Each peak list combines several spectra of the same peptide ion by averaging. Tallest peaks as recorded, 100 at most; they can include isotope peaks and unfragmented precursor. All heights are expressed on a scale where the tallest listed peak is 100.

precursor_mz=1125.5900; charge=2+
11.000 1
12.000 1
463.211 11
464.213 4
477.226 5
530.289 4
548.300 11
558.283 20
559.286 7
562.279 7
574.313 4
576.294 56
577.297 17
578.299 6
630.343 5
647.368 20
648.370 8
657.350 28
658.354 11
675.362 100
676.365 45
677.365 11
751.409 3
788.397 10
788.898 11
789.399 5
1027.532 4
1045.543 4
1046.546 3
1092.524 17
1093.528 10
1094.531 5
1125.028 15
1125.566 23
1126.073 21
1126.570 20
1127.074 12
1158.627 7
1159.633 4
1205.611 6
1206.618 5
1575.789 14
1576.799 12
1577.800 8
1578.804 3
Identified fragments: 751.409: y6, 1092.524: y9, 1205.611: y10, 1575.789: y14, 788.397: y14^2+, 463.211: b4, 576.294: b5, 675.362: b6, 1045.543: b10, 1158.627: b11, 558.283: b5-H2O, 657.350: b6-H2O, 1027.532: b10-H2O, 548.300: a5, 647.368: a6, 1125.566: p^2+, 464.213: b4 isotope, 559.286: b5-H2O isotope, 577.297: b5 isotope, 578.299: b5 2nd isotope, 648.370: a6 isotope, 658.354: b6-H2O isotope, 676.365: b6 isotope, 677.365: b6 2nd isotope, 788.898: y14^2+ isotope, 789.399: y14^2+ 2nd isotope, 1046.546: b10 isotope, 1093.528: y9 isotope, 1094.531: y9 2nd isotope, 1126.073: p^2+ isotope, 1126.570: p^2+ 2nd isotope, 1127.074: p^2+ 3rd isotope, 1159.633: b11 isotope, 1206.618: y10 isotope, 1576.799: y14 isotope, 1577.800: y14 2nd isotope, 1578.804: y14 3rd isotope
Suggested sequence: TFVDLVPSSVLPEDFLC[Carbamidomethyl]AIK
Match confidence: probable
Calculated monoisotopic mass: 2249.1654 Da; Cleavages seen: 6 of 19; Order not fixed by the main ion series: T1-D4, P7-V10, P12-D14, F15-K20

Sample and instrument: Material from Zea mays was analysed. Method used for fragmentation: CID.